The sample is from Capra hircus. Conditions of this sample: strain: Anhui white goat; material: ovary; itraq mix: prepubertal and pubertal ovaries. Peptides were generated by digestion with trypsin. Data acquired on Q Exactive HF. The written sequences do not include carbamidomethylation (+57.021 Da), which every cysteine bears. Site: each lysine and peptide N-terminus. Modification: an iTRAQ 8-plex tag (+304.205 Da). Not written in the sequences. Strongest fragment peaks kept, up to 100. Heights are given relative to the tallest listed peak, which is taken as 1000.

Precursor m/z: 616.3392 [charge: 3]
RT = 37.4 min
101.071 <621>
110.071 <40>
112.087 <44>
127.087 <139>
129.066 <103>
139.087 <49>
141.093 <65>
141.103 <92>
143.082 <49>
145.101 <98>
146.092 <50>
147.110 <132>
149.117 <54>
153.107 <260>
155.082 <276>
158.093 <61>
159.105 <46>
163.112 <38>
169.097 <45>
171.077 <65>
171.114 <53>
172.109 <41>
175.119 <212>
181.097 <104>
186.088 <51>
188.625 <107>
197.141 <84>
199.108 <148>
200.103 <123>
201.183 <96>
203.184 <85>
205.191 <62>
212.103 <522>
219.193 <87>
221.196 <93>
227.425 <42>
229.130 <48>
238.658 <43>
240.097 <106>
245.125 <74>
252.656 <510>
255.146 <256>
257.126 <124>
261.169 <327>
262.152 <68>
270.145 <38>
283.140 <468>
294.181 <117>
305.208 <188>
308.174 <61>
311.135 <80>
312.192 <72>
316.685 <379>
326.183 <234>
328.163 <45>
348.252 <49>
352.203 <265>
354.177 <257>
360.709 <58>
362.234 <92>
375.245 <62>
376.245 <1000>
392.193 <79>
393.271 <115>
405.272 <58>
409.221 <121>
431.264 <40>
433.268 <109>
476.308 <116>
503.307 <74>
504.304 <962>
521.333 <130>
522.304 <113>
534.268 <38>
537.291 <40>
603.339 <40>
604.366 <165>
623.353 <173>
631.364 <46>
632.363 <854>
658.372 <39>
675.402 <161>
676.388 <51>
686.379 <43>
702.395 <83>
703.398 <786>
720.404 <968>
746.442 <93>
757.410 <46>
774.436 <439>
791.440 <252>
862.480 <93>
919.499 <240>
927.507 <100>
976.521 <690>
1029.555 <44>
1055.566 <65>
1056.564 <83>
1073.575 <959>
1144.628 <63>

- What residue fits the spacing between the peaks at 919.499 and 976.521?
  The separation is 57.022, consistent with glycine (G) at residue mass 57.021.

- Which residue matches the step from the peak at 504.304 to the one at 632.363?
  It works out to 128.059, which fits glutamine (Q) (residue mass 128.059).

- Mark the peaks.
  175.12 -> y1 +R | 262.15 -> y2 +S | 409.22 -> y3 +F | 522.30 -> y4 +I | 623.35 -> y5 +T | 720.40 -> y6 +P | 360.71 -> y6^2 | 791.44 -> y7 +A | 862.48 -> y8 +A | 919.50 -> y9 +G | 976.52 -> y10 +G | 1073.58 -> y11 +P | 537.29 -> y11^2 | 1144.63 -> y12 +A | 376.25 -> b1 +A | 504.30 -> b2 +Q | 632.36 -> b3 +Q | 703.40 -> b4 +A | 774.44 -> b5 +A | 1056.56 -> b9 | 158.09 -> y1-NH3 | 245.13 -> y2-NH3 | 392.19 -> y3-NH3 | 702.40 -> y6-H2O | 1055.57 -> y11-H2O | 686.38 -> b4-NH3 | 757.41 -> b5-NH3 | 348.25 -> a1 | 476.31 -> a2 | 604.37 -> a3 | 746.44 -> a5 | 127.09 -> internal-PG-CO | 129.07 -> internal-GA | 141.10 -> internal-AP-CO | 143.08 -> internal-AA | 155.08 -> internal-PG | 169.10 -> internal-AP | 171.11 -> internal-PT-CO | 172.11 -> internal-QA-CO | 181.10 -> internal-PT-H2O | 186.09 -> internal-GGA | 199.11 -> internal-PT | 200.10 -> internal-QA | 212.10 -> internal-PGG | 229.13 -> internal-QQ-CO | 257.13 -> internal-QQ | 270.15 -> internal-APT | 283.14 -> internal-APGG | 294.18 -> internal-PTI-H2O | 312.19 -> internal-PTI | 328.16 -> internal-QQA | 354.18 -> internal-PGGAA | 101.07 -> immonium Q | 112.09 -> immonium R-NH3

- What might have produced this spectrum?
  AQQAAPGGAAPTIFSR
ID confidence: confident, 99%

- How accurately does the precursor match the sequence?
  Computed m/z 616.3407, giving -2.5 ppm error.

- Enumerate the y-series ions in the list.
  y1, y2, y3, y4, y5, y6, y7, y8, y9, y10, y11 and y12.